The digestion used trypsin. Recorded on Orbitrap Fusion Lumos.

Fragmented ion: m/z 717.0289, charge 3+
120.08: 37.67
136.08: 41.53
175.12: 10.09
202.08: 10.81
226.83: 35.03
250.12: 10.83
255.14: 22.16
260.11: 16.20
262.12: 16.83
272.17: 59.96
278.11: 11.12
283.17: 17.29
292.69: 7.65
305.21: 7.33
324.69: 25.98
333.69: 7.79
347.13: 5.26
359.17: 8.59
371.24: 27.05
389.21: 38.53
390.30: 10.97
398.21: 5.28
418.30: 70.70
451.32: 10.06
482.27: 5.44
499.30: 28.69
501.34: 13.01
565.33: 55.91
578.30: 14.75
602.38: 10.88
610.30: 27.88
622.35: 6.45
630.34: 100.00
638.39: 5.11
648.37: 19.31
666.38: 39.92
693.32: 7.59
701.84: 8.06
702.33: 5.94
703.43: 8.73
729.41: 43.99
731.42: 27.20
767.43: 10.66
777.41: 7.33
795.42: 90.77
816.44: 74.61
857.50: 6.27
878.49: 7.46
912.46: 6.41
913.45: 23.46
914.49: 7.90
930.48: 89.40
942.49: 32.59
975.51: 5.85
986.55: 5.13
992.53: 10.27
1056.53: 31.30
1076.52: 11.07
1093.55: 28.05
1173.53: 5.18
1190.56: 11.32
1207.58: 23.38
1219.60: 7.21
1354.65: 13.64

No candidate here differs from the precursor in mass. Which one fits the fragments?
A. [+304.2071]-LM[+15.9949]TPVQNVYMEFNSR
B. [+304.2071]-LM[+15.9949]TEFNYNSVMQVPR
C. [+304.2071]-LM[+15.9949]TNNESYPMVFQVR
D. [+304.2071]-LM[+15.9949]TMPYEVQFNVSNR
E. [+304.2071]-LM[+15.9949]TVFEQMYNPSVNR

B = [+304.2071]-LM[+15.9949]TEFNYNSVMQVPR. Counting the matched b and y ions gives 4 for A, 18 for B, 6 for C, 4 for D and 4 for E.

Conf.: 0.99
Fragment annotation: F immonium = 120.08 | Y immonium = 136.08 | y1 = 175.12 | internal NS = 202.08 | internal NY-CO = 250.12 | y2-NH3 = 255.14 | internal MQ = 260.11 | internal FN = 262.12 | y2 = 272.17 | internal NY = 278.11 | cleaved tag = 305.21 | internal VMQ = 359.17 | y3 = 371.24 | a1 = 390.30 | b1 = 418.30 | y4-NH3 = 482.27 | y4 = 499.30 | b2-CH4SO = 501.34 | b2 = 565.33 | b3-CH4SO = 602.38 | y5 = 630.34 | a3 = 638.39 | b3-H2O = 648.37 | b3 = 666.38 | y6 = 729.41 | b4-CH4SO = 731.42 | a4 = 767.43 | b4-H2O = 777.41 | b4 = 795.42 | y7 = 816.44 | b5-CH4SO = 878.49 | y8-H2O = 912.46 | y8-NH3 = 913.45 | y8 = 930.48 | b5 = 942.49 | b6-CH4SO = 992.53 | b6 = 1056.53 | y9-NH3 = 1076.52 | y9 = 1093.55 | y10-NH3 = 1190.56 | y10 = 1207.58 | b7 = 1219.60 | y11 = 1354.65